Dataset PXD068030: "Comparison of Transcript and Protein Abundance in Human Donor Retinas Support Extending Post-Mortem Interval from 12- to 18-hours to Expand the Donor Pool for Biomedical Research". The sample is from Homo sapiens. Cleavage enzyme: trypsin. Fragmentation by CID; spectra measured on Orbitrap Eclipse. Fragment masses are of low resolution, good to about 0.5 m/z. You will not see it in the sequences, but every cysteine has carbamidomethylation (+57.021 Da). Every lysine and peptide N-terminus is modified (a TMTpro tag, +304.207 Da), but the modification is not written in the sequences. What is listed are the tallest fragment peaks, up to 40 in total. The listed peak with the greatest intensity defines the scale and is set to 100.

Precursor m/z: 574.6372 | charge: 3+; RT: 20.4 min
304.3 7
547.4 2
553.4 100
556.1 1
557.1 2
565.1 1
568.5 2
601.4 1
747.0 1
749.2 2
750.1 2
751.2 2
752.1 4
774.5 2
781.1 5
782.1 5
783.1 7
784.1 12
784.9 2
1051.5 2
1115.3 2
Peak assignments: 1115.3 is b(8)
ID: SEGSM[Oxidation]STDKR [90%]
Mods: oxidation on M5
Calculated mass: 1720.8911 Da
Precursor error: -0.8 ppm
Share of listed intensity explained: 1%
Bond coverage: 1 of 9
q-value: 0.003
Source protein: SAFB-like transcription modulator (SLTM, Q9NWH9)
Position in protein: 885-894
Residues whose order the peaks leave open: S1-D8, K9-R10